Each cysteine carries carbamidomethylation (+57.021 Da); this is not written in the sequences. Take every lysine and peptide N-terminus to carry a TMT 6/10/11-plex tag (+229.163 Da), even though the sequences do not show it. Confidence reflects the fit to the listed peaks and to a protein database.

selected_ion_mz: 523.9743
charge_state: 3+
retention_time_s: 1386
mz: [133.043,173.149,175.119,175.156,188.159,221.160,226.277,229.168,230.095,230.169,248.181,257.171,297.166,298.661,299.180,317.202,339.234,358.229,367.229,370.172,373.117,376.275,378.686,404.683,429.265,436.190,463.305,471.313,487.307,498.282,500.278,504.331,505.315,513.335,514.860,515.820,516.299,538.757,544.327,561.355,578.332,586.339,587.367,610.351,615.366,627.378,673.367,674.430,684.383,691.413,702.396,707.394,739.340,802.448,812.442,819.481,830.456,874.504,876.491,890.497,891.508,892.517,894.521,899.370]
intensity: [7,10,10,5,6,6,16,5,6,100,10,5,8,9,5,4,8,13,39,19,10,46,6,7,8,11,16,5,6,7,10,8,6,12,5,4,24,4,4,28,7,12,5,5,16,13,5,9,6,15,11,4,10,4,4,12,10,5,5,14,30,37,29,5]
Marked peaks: 376.275 = y1; 513.335 = y2; 257.171 = y2++; 627.378 = y3; 429.265 = b2; 516.299 = b3; 615.366 = b4; 702.396 = b5; 830.456 = b6; 610.351 = y3-NH3; 498.282 = b3-H2O; 684.383 = b5-H2O; 812.442 = b6-H2O; 587.367 = a4; 230.169 = intact tag
Proposed sequence: AQSVSQINHK [almost certain]
Theoretical neutral mass: 1568.9040 Da
Share of listed intensity explained: 34%
Bond coverage: 8 of 9
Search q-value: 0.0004
Protein's organism: Homo sapiens
Neutral mass: 1568.901 Da
Stretches of unproven order: A1-Q2

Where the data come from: The sample derives from Homo sapiens. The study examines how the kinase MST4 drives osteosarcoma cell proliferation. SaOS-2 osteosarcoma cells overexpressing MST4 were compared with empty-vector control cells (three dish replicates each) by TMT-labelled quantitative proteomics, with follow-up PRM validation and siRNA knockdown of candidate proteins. Experimental condition: strain: SaOS-2; material: osteosarcoma cells; tmt mix: MST4 overexpression and empty vector control, three replicates each. The proteins had been digested by trypsin. The measurements used Orbitrap Fusion as the mass spectrometer and HCD for fragmentation.